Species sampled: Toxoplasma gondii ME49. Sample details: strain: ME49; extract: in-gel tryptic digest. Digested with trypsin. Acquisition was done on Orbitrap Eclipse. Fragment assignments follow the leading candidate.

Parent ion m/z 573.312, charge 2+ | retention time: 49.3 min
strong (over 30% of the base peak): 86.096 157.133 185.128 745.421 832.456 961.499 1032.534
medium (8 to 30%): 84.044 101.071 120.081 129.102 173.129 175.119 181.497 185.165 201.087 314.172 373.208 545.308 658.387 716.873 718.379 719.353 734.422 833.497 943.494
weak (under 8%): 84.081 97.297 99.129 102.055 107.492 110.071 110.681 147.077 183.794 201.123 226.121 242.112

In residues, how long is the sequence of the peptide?
It contains 10 residues.

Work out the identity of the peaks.
y1 at 175.119, y6 at 745.421, y7 at 832.456, y8 at 961.499, y9 at 1032.534, b2 at 185.128, b3 at 314.172, y8-H2O at 943.494, a2 at 157.133, int(SL-CO) at 173.129, int(AE) at 201.087, int(SL) at 201.123, Imm-E-H2O at 84.044, Imm-L/I at 86.096, Imm-Q at 101.071, Imm-E at 102.055

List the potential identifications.
LAESLESLQR
Reliability: confident

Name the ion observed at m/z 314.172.
The annotation at m/z 314.172 is b3, which stands for the first 3 residues (LAE), charge 1+.

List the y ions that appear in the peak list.
y1, y6, y7, y8 and y9.

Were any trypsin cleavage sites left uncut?
Zero.